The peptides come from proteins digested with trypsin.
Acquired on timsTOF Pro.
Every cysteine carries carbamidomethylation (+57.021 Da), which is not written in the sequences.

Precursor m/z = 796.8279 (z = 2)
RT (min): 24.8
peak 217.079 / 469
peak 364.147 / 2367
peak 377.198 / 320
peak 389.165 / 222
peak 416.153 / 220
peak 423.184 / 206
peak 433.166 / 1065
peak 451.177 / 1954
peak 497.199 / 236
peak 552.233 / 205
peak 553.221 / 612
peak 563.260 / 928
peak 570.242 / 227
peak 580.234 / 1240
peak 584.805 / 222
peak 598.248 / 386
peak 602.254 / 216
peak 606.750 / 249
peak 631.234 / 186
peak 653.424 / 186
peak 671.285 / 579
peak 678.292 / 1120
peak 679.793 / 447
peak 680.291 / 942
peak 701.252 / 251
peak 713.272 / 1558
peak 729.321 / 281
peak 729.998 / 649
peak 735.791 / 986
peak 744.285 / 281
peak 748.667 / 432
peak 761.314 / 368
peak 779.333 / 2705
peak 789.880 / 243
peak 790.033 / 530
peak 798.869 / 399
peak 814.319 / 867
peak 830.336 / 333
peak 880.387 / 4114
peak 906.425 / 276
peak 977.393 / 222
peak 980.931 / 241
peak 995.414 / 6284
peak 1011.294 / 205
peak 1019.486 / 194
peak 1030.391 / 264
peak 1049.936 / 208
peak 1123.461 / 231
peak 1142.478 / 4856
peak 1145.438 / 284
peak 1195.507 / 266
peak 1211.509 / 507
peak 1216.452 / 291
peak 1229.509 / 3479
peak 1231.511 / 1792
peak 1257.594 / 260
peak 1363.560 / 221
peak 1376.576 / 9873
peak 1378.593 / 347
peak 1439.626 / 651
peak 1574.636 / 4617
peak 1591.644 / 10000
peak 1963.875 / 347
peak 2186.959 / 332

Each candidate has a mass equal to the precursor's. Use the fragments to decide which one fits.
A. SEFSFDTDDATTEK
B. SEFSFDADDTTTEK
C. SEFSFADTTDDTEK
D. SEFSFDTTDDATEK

Candidate D.

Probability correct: 99%
Matched peaks: 1376.576 is y12; 995.414 is y9; 1142.478 is y10; 880.387 is y8; 1229.509 is y11; 779.333 is y7; 364.147 is b3; 451.177 is b4; 713.272 is b6; 580.234 is b5-H2O; 678.292 is y6; 433.166 is b4-H2O; 680.291 is y12-NH3++; 563.260 is y5; 814.319 is b7; 1211.509 is y11-H2O; 217.079 is b2; 679.793 is y12-H2O++; 598.248 is b5; 761.314 is y7-H2O; 377.198 is y3; 1216.452 is b11; 1145.438 is b10; 1030.391 is b9; 606.750 is y11-NH3++; 497.199 is int. FSFD; 977.393 is y9-H2O; 423.184 is a4